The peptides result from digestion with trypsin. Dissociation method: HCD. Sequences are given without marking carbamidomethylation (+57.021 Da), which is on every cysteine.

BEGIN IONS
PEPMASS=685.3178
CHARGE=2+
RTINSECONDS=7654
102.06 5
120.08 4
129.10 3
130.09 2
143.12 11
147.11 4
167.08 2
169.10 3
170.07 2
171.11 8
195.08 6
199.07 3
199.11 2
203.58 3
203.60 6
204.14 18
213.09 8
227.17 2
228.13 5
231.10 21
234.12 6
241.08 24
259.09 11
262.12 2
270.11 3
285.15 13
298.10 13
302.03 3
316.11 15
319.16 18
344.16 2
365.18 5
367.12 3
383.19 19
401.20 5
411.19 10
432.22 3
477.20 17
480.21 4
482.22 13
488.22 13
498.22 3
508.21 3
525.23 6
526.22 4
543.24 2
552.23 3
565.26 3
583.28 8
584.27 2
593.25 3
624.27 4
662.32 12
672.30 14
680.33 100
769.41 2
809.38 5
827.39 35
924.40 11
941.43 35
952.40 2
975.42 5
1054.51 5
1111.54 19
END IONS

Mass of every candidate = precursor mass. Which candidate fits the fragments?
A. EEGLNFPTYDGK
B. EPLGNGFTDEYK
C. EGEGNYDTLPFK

A
Ion types: b and y; matched: 12 for A, 1 for B and 3 for C.

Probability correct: 99%
Peak assignments:
  147.11 y1+
  204.14 y2+
  319.16 y3+
  482.22 y4+
  680.33 y6+
  827.39 y7+
  941.43 y8+
  1054.51 y9+
  1111.54 y10+
  259.09 b2+
  316.11 b3+
  543.24 b5+
  129.10 y1-H2O+
  130.09 y1-NH3+
  565.26 y5-H2O+
  662.32 y6-H2O+
  809.38 y7-H2O+
  924.40 y8-NH3+
  241.08 b2-H2O+
  298.10 b3-H2O+
  411.19 b4-H2O+
  525.23 b5-H2O+
  526.22 b5-NH3+
  672.30 b6-H2O+
  102.06 a1+
  231.10 a2+
  143.12 int. GL-CO
  171.11 int. GL
  199.11 int. PT
  228.13 int. LN
  234.12 int. NF-CO
  262.12 int. NF
  285.15 int. GLN
  432.22 int. GLNF
  477.20 int. PTYD
  120.08 immonium F